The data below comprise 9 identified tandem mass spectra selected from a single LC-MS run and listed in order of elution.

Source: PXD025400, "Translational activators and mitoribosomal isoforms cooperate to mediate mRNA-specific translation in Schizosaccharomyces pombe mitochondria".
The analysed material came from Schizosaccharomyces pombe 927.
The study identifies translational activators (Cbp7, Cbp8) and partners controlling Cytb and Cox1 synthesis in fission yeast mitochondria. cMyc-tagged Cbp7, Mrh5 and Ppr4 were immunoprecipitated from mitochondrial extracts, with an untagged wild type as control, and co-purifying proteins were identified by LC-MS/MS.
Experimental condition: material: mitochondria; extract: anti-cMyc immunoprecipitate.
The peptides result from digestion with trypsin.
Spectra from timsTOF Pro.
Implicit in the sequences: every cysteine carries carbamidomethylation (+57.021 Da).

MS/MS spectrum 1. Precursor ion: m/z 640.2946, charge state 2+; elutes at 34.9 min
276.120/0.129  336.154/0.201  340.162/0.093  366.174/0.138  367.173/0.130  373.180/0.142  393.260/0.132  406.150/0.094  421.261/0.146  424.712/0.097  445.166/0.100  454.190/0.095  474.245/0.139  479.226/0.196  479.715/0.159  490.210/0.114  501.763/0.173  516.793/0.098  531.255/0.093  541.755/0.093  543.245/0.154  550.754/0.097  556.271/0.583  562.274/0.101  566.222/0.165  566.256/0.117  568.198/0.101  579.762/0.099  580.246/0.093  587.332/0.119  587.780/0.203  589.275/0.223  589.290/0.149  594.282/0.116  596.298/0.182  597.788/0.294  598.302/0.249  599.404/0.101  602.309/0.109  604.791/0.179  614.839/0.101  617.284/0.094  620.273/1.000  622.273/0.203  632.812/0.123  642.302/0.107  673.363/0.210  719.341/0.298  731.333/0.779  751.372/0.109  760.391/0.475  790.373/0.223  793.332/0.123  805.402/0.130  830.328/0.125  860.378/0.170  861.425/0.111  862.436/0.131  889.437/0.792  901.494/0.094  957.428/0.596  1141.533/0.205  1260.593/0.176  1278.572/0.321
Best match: STSVDAVPNM[+15.9949]DK - 0.90
Explained peaks:
276.120/0.129 [b3]  336.154/0.201 [none]  340.162/0.093 [none]  366.174/0.138 [none]  367.173/0.130 [none]  373.180/0.142 [none]  393.260/0.132 [none]  406.150/0.094 [none]  421.261/0.146 [none]  424.712/0.097 [none]  445.166/0.100 [none]  454.190/0.095 [none]  474.245/0.139 [none]  479.226/0.196 [none]  479.715/0.159 [none]  490.210/0.114 [none]  501.763/0.173 [none]  516.793/0.098 [none]  531.255/0.093 [none]  541.755/0.093 [none]  543.245/0.154 [b6-H2O]  550.754/0.097 [none]  556.271/0.583 [y5-CH4SO]  562.274/0.101 [none]  566.222/0.165 [none]  566.256/0.117 [none]  568.198/0.101 [none]  579.762/0.099 [none]  580.246/0.093 [none]  587.332/0.119 [none]  587.780/0.203 [y11-H2O^2+]  589.275/0.223 [none]  589.290/0.149 [none]  594.282/0.116 [none]  596.298/0.182 [none]  597.788/0.294 [none]  598.302/0.249 [none]  599.404/0.101 [none]  602.309/0.109 [none]  604.791/0.179 [none]  614.839/0.101 [none]  617.284/0.094 [none]  620.273/1.000 [y5]  622.273/0.203 [none]  632.812/0.123 [none]  642.302/0.107 [none]  673.363/0.210 [none]  719.341/0.298 [y6]  731.333/0.779 [none]  751.372/0.109 [none]  760.391/0.475 [none]  790.373/0.223 [y7]  793.332/0.123 [none]  805.402/0.130 [none]  830.328/0.125 [none]  860.378/0.170 [none]  861.425/0.111 [none]  862.436/0.131 [none]  889.437/0.792 [none]  901.494/0.094 [none]  957.428/0.596 [none]  1141.533/0.205 [none]  1260.593/0.176 [none]  1278.572/0.321 [none]

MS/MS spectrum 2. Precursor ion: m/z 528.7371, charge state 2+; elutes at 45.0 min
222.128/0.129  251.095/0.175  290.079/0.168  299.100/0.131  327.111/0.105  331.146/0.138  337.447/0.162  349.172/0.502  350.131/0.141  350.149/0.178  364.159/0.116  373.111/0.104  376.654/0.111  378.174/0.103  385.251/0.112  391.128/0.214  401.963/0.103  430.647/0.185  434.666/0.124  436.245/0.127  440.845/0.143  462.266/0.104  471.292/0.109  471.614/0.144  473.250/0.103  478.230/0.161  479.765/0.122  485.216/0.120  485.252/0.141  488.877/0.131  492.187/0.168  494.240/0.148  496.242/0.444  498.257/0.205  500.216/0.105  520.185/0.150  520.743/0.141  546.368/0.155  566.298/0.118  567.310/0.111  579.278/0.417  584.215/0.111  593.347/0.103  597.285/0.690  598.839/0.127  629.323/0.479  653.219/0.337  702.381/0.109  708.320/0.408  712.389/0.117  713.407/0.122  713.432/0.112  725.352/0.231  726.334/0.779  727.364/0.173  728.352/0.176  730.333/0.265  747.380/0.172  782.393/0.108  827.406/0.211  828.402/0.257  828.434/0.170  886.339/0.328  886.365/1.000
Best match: GLCETFDSK - 0.99
Explained peaks:
222.128/0.129 [none]  251.095/0.175 [none]  290.079/0.168 [none]  299.100/0.131 [none]  327.111/0.105 [none]  331.146/0.138 [b3]  337.447/0.162 [none]  349.172/0.502 [y3]  350.131/0.141 [none]  350.149/0.178 [none]  364.159/0.116 [none]  373.111/0.104 [none]  376.654/0.111 [none]  378.174/0.103 [none]  385.251/0.112 [none]  391.128/0.214 [internal CET]  401.963/0.103 [none]  430.647/0.185 [none]  434.666/0.124 [none]  436.245/0.127 [none]  440.845/0.143 [none]  462.266/0.104 [none]  471.292/0.109 [none]  471.614/0.144 [none]  473.250/0.103 [none]  478.230/0.161 [y4-H2O]  479.765/0.122 [none]  485.216/0.120 [none]  485.252/0.141 [none]  488.877/0.131 [none]  492.187/0.168 [none]  494.240/0.148 [none]  496.242/0.444 [y4]  498.257/0.205 [none]  500.216/0.105 [none]  520.185/0.150 [none]  520.743/0.141 [none]  546.368/0.155 [none]  566.298/0.118 [none]  567.310/0.111 [none]  579.278/0.417 [y5-H2O]  584.215/0.111 [none]  593.347/0.103 [none]  597.285/0.690 [y5]  598.839/0.127 [none]  629.323/0.479 [none]  653.219/0.337 [none]  702.381/0.109 [none]  708.320/0.408 [y6-H2O]  712.389/0.117 [none]  713.407/0.122 [none]  713.432/0.112 [none]  725.352/0.231 [none]  726.334/0.779 [y6]  727.364/0.173 [none]  728.352/0.176 [none]  730.333/0.265 [none]  747.380/0.172 [none]  782.393/0.108 [none]  827.406/0.211 [none]  828.402/0.257 [none]  828.434/0.170 [none]  886.339/0.328 [none]  886.365/1.000 [y7]

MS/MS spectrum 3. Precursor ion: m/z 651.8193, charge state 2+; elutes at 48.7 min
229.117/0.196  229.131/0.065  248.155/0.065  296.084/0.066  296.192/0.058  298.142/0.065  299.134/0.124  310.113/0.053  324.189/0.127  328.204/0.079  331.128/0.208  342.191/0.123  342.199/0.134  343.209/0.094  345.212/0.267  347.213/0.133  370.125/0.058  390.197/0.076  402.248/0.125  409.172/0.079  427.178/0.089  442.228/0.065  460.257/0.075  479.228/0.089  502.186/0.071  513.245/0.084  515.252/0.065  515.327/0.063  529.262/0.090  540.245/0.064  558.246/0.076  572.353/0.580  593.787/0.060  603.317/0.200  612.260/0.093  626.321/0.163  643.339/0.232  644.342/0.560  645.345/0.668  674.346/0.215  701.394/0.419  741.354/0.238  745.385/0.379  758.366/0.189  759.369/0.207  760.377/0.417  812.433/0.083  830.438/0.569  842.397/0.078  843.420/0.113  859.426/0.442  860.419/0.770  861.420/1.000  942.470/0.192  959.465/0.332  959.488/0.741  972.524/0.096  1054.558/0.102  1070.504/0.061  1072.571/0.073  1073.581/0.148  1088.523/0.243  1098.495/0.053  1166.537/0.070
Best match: TNDLNAAVEEAR - 0.90
Explained peaks:
229.117/0.196 [none]  229.131/0.065 [y2-NH3]  248.155/0.065 [none]  296.084/0.066 [none]  296.192/0.058 [none]  298.142/0.065 [none]  299.134/0.124 [none]  310.113/0.053 [none]  324.189/0.127 [none]  328.204/0.079 [none]  331.128/0.208 [b3]  342.191/0.123 [none]  342.199/0.134 [none]  343.209/0.094 [none]  345.212/0.267 [none]  347.213/0.133 [none]  370.125/0.058 [none]  390.197/0.076 [none]  402.248/0.125 [none]  409.172/0.079 [none]  427.178/0.089 [b4-NH3]  442.228/0.065 [none]  460.257/0.075 [none]  479.228/0.089 [none]  502.186/0.071 [none]  513.245/0.084 [none]  515.252/0.065 [none]  515.327/0.063 [none]  529.262/0.090 [none]  540.245/0.064 [b5-H2O]  558.246/0.076 [b5]  572.353/0.580 [none]  593.787/0.060 [none]  603.317/0.200 [y5]  612.260/0.093 [b6-NH3]  626.321/0.163 [none]  643.339/0.232 [none]  644.342/0.560 [none]  645.345/0.668 [none]  674.346/0.215 [y6]  701.394/0.419 [none]  741.354/0.238 [none]  745.385/0.379 [y7]  758.366/0.189 [none]  759.369/0.207 [none]  760.377/0.417 [none]  812.433/0.083 [none]  830.438/0.569 [none]  842.397/0.078 [y8-NH3]  843.420/0.113 [none]  859.426/0.442 [y8]  860.419/0.770 [none]  861.420/1.000 [none]  942.470/0.192 [none]  959.465/0.332 [none]  959.488/0.741 [none]  972.524/0.096 [y9]  1054.558/0.102 [none]  1070.504/0.061 [y10-NH3]  1072.571/0.073 [none]  1073.581/0.148 [none]  1088.523/0.243 [none]  1098.495/0.053 [none]  1166.537/0.070 [none]
Looks chimeric with: VNEEEEGINLR [z=2] - y3 402.248, y4 515.327, y5 572.353, y6 701.394, y7 830.438, y8 959.488, y9 1088.523

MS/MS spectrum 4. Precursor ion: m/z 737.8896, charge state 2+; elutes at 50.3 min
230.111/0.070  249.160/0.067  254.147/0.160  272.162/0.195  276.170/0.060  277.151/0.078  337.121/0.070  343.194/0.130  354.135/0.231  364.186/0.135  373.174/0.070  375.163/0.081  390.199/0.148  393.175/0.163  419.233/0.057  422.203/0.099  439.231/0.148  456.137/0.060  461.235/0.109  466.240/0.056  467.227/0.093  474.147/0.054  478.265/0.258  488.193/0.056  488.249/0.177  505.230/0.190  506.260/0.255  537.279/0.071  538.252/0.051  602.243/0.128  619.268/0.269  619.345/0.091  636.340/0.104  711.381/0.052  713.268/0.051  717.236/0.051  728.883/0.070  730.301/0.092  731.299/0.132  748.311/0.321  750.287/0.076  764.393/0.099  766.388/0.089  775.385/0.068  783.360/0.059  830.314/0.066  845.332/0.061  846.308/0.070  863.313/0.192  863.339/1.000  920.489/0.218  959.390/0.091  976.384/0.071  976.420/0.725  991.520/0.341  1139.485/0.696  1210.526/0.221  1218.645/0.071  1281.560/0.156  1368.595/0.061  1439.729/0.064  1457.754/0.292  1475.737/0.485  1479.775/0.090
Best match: QQNIAGVQGTMVTK - 0.90
Explained peaks:
230.111/0.070 [none]  249.160/0.067 [none]  254.147/0.160 [none]  272.162/0.195 [none]  276.170/0.060 [none]  277.151/0.078 [none]  337.121/0.070 [none]  343.194/0.130 [none]  354.135/0.231 [b3-NH3]  364.186/0.135 [none]  373.174/0.070 [none]  375.163/0.081 [none]  390.199/0.148 [none]  393.175/0.163 [none]  419.233/0.057 [none]  422.203/0.099 [none]  439.231/0.148 [none]  456.137/0.060 [none]  461.235/0.109 [y4-NH3]  466.240/0.056 [b4-H2O]  467.227/0.093 [b4-NH3]  474.147/0.054 [none]  478.265/0.258 [y4]  488.193/0.056 [none]  488.249/0.177 [none]  505.230/0.190 [none]  506.260/0.255 [none]  537.279/0.071 [b5-H2O]  538.252/0.051 [b5-NH3]  602.243/0.128 [none]  619.268/0.269 [none]  619.345/0.091 [none]  636.340/0.104 [y6]  711.381/0.052 [b7]  713.268/0.051 [none]  717.236/0.051 [none]  728.883/0.070 [parent-H2O^2+]  730.301/0.092 [none]  731.299/0.132 [none]  748.311/0.321 [none]  750.287/0.076 [none]  764.393/0.099 [y7]  766.388/0.089 [none]  775.385/0.068 [none]  783.360/0.059 [none]  830.314/0.066 [none]  845.332/0.061 [none]  846.308/0.070 [none]  863.313/0.192 [none]  863.339/1.000 [none]  920.489/0.218 [y9]  959.390/0.091 [none]  976.384/0.071 [none]  976.420/0.725 [none]  991.520/0.341 [y10]  1139.485/0.696 [none]  1210.526/0.221 [none]  1218.645/0.071 [y12]  1281.560/0.156 [none]  1368.595/0.061 [none]  1439.729/0.064 [none]  1457.754/0.292 [none]  1475.737/0.485 [none]  1479.775/0.090 [none]

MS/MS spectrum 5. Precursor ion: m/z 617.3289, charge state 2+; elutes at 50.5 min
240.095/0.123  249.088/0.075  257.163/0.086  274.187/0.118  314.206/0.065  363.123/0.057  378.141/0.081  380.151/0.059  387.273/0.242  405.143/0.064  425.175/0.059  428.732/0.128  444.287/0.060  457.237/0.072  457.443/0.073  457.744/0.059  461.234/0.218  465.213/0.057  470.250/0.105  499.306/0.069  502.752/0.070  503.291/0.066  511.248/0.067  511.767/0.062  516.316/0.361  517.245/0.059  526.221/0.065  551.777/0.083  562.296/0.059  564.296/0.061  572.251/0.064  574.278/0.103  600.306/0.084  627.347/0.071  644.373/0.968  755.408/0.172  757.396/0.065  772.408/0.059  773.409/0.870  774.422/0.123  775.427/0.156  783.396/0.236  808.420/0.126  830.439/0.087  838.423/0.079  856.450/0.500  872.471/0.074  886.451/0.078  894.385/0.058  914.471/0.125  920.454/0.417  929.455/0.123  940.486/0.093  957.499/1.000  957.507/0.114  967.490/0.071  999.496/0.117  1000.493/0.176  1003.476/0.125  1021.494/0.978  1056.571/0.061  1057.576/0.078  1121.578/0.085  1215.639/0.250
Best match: LVTM[+15.9949]EQELVR - 0.99
Explained peaks:
240.095/0.123 [none]  249.088/0.075 [internal TM[+15.9949]]  257.163/0.086 [y2-NH3]  274.187/0.118 [y2]  314.206/0.065 [b3]  363.123/0.057 [none]  378.141/0.081 [none]  380.151/0.059 [none]  387.273/0.242 [y3]  405.143/0.064 [internal M[+15.9949]EQ]  425.175/0.059 [none]  428.732/0.128 [none]  444.287/0.060 [none]  457.237/0.072 [none]  457.443/0.073 [none]  457.744/0.059 [none]  461.234/0.218 [b4]  465.213/0.057 [none]  470.250/0.105 [none]  499.306/0.069 [none]  502.752/0.070 [none]  503.291/0.066 [none]  511.248/0.067 [y8^2+]  511.767/0.062 [none]  516.316/0.361 [y4]  517.245/0.059 [none]  526.221/0.065 [none]  551.777/0.083 [y9-H2O^2+]  562.296/0.059 [none]  564.296/0.061 [none]  572.251/0.064 [none]  574.278/0.103 [none]  600.306/0.084 [none]  627.347/0.071 [y5-NH3]  644.373/0.968 [y5]  755.408/0.172 [y6-H2O]  757.396/0.065 [none]  772.408/0.059 [none]  773.409/0.870 [y6]  774.422/0.123 [none]  775.427/0.156 [none]  783.396/0.236 [none]  808.420/0.126 [none]  830.439/0.087 [none]  838.423/0.079 [none]  856.450/0.500 [y7-CH4SO]  872.471/0.074 [none]  886.451/0.078 [none]  894.385/0.058 [none]  914.471/0.125 [none]  920.454/0.417 [y7]  929.455/0.123 [none]  940.486/0.093 [none]  957.499/1.000 [y8-CH4SO]  957.507/0.114 [none]  967.490/0.071 [none]  999.496/0.117 [none]  1000.493/0.176 [none]  1003.476/0.125 [y8-H2O]  1021.494/0.978 [y8]  1056.571/0.061 [y9-CH4SO]  1057.576/0.078 [y9-CH4SO iso1]  1121.578/0.085 [none]  1215.639/0.250 [none]

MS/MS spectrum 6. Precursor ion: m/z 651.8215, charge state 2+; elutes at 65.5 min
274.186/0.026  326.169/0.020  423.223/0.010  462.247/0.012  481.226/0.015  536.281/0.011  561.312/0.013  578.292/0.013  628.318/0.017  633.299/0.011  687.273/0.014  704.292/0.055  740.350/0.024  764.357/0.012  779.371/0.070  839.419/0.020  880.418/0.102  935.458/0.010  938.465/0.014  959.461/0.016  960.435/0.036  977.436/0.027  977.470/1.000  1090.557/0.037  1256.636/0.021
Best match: DPIPTENFDVR - 0.99
Explained peaks:
274.186/0.026 [y2]  326.169/0.020 [b3]  423.223/0.010 [b4]  462.247/0.012 [none]  481.226/0.015 [none]  536.281/0.011 [y4]  561.312/0.013 [none]  578.292/0.013 [none]  628.318/0.017 [none]  633.299/0.011 [y5-NH3]  687.273/0.014 [none]  704.292/0.055 [internal PTENFD]  740.350/0.024 [none]  764.357/0.012 [none]  779.371/0.070 [y6]  839.419/0.020 [none]  880.418/0.102 [y7]  935.458/0.010 [none]  938.465/0.014 [none]  959.461/0.016 [y8-H2O]  960.435/0.036 [y8-NH3]  977.436/0.027 [none]  977.470/1.000 [y8]  1090.557/0.037 [y9]  1256.636/0.021 [none]

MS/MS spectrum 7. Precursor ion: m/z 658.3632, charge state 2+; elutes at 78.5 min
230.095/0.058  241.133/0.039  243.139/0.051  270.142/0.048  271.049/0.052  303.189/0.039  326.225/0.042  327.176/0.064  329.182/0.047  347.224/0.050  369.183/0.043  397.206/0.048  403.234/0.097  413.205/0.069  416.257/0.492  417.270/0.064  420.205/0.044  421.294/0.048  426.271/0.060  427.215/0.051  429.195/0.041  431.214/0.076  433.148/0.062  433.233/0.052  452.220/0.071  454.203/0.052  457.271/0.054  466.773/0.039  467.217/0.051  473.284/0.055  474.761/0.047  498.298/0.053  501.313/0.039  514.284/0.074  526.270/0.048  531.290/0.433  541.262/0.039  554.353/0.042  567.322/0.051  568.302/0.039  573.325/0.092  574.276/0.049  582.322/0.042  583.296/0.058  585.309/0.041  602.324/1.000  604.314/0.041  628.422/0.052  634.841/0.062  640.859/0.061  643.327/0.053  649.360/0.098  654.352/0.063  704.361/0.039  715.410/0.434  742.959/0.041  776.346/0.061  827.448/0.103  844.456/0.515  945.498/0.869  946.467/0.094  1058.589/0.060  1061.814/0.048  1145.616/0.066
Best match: GLSITELADIAGR - 0.99
Explained peaks:
230.095/0.058 [none]  241.133/0.039 [none]  243.139/0.051 [none]  270.142/0.048 [none]  271.049/0.052 [none]  303.189/0.039 [none]  326.225/0.042 [none]  327.176/0.064 [none]  329.182/0.047 [none]  347.224/0.050 [none]  369.183/0.043 [none]  397.206/0.048 [none]  403.234/0.097 [none]  413.205/0.069 [none]  416.257/0.492 [y4]  417.270/0.064 [none]  420.205/0.044 [none]  421.294/0.048 [none]  426.271/0.060 [none]  427.215/0.051 [none]  429.195/0.041 [internal ELAD]  431.214/0.076 [internal SITE]  433.148/0.062 [none]  433.233/0.052 [none]  452.220/0.071 [none]  454.203/0.052 [none]  457.271/0.054 [none]  466.773/0.039 [none]  467.217/0.051 [none]  473.284/0.055 [none]  474.761/0.047 [none]  498.298/0.053 [none]  501.313/0.039 [none]  514.284/0.074 [none]  526.270/0.048 [none]  531.290/0.433 [y5]  541.262/0.039 [none]  554.353/0.042 [none]  567.322/0.051 [none]  568.302/0.039 [none]  573.325/0.092 [none]  574.276/0.049 [none]  582.322/0.042 [none]  583.296/0.058 [none]  585.309/0.041 [y6-NH3]  602.324/1.000 [y6]  604.314/0.041 [none]  628.422/0.052 [none]  634.841/0.062 [none]  640.859/0.061 [none]  643.327/0.053 [none]  649.360/0.098 [parent-H2O^2+]  654.352/0.063 [none]  704.361/0.039 [none]  715.410/0.434 [y7]  742.959/0.041 [none]  776.346/0.061 [none]  827.448/0.103 [none]  844.456/0.515 [y8]  945.498/0.869 [y9]  946.467/0.094 [none]  1058.589/0.060 [y10]  1061.814/0.048 [none]  1145.616/0.066 [y11]

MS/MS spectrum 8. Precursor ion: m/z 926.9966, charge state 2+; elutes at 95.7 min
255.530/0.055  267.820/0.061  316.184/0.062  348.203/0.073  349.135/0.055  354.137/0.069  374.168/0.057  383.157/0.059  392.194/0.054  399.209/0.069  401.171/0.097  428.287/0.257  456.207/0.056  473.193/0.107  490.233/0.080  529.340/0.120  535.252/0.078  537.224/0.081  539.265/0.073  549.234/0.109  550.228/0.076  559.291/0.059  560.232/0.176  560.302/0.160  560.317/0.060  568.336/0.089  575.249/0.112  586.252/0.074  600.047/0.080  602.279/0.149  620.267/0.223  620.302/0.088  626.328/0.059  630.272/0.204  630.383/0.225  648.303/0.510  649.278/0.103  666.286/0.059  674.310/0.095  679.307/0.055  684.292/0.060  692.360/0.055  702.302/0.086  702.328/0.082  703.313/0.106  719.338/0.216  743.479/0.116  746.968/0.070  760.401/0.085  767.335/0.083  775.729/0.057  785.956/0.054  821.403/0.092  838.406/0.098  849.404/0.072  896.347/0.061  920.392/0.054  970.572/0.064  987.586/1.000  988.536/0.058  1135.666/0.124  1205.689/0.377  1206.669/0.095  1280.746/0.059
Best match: VFTDNAAFPFITTPIAK - 0.90
Explained peaks:
255.530/0.055 [none]  267.820/0.061 [none]  316.184/0.062 [none]  348.203/0.073 [none]  349.135/0.055 [none]  354.137/0.069 [none]  374.168/0.057 [none]  383.157/0.059 [none]  392.194/0.054 [internal FPF]  399.209/0.069 [none]  401.171/0.097 [none]  428.287/0.257 [y4]  456.207/0.056 [none]  473.193/0.107 [none]  490.233/0.080 [none]  529.340/0.120 [y5]  535.252/0.078 [none]  537.224/0.081 [none]  539.265/0.073 [none]  549.234/0.109 [none]  550.228/0.076 [none]  559.291/0.059 [none]  560.232/0.176 [b5-NH3]  560.302/0.160 [none]  560.317/0.060 [none]  568.336/0.089 [none]  575.249/0.112 [none]  586.252/0.074 [none]  600.047/0.080 [none]  602.279/0.149 [none]  620.267/0.223 [none]  620.302/0.088 [a6]  626.328/0.059 [none]  630.272/0.204 [none]  630.383/0.225 [y6]  648.303/0.510 [b6]  649.278/0.103 [none]  666.286/0.059 [none]  674.310/0.095 [none]  679.307/0.055 [none]  684.292/0.060 [none]  692.360/0.055 [none]  702.302/0.086 [b7-NH3]  702.328/0.082 [none]  703.313/0.106 [none]  719.338/0.216 [b7]  743.479/0.116 [y7]  746.968/0.070 [none]  760.401/0.085 [none]  767.335/0.083 [none]  775.729/0.057 [none]  785.956/0.054 [none]  821.403/0.092 [none]  838.406/0.098 [none]  849.404/0.072 [none]  896.347/0.061 [none]  920.392/0.054 [none]  970.572/0.064 [y9-NH3]  987.586/1.000 [y9]  988.536/0.058 [none]  1135.666/0.124 [none]  1205.689/0.377 [y11]  1206.669/0.095 [none]  1280.746/0.059 [none]

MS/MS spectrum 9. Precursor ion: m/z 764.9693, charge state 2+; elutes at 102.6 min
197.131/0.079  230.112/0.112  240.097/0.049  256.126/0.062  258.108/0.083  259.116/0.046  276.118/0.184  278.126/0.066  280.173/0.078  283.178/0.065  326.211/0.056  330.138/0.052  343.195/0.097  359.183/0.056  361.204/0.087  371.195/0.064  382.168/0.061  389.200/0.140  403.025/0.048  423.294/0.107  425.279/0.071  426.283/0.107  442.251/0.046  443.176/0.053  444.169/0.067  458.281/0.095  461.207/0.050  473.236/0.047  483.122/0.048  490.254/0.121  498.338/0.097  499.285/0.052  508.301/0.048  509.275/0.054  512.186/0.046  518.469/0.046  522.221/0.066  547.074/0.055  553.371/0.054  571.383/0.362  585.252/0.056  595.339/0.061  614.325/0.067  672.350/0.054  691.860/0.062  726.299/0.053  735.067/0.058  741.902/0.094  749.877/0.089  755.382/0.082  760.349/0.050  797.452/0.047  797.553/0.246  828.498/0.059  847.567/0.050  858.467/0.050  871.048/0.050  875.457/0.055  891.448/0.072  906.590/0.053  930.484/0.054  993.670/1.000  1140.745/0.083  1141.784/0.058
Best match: SSTIFPVLIPTLIK - 0.90
Explained peaks:
197.131/0.079 [none]  230.112/0.112 [none]  240.097/0.049 [none]  256.126/0.062 [none]  258.108/0.083 [b3-H2O]  259.116/0.046 [none]  276.118/0.184 [b3]  278.126/0.066 [none]  280.173/0.078 [none]  283.178/0.065 [none]  326.211/0.056 [none]  330.138/0.052 [none]  343.195/0.097 [none]  359.183/0.056 [none]  361.204/0.087 [none]  371.195/0.064 [b4-H2O]  382.168/0.061 [none]  389.200/0.140 [b4]  403.025/0.048 [none]  423.294/0.107 [internal PVLI]  425.279/0.071 [internal LIPT]  426.283/0.107 [none]  442.251/0.046 [none]  443.176/0.053 [none]  444.169/0.067 [none]  458.281/0.095 [none]  461.207/0.050 [none]  473.236/0.047 [none]  483.122/0.048 [none]  490.254/0.121 [none]  498.338/0.097 [none]  499.285/0.052 [none]  508.301/0.048 [none]  509.275/0.054 [none]  512.186/0.046 [none]  518.469/0.046 [none]  522.221/0.066 [none]  547.074/0.055 [none]  553.371/0.054 [y5-H2O]  571.383/0.362 [y5]  585.252/0.056 [none]  595.339/0.061 [none]  614.325/0.067 [none]  672.350/0.054 [none]  691.860/0.062 [none]  726.299/0.053 [none]  735.067/0.058 [none]  741.902/0.094 [none]  749.877/0.089 [none]  755.382/0.082 [none]  760.349/0.050 [none]  797.452/0.047 [none]  797.553/0.246 [y7]  828.498/0.059 [none]  847.567/0.050 [none]  858.467/0.050 [none]  871.048/0.050 [none]  875.457/0.055 [none]  891.448/0.072 [none]  906.590/0.053 [none]  930.484/0.054 [none]  993.670/1.000 [y9]  1140.745/0.083 [y10]  1141.784/0.058 [none]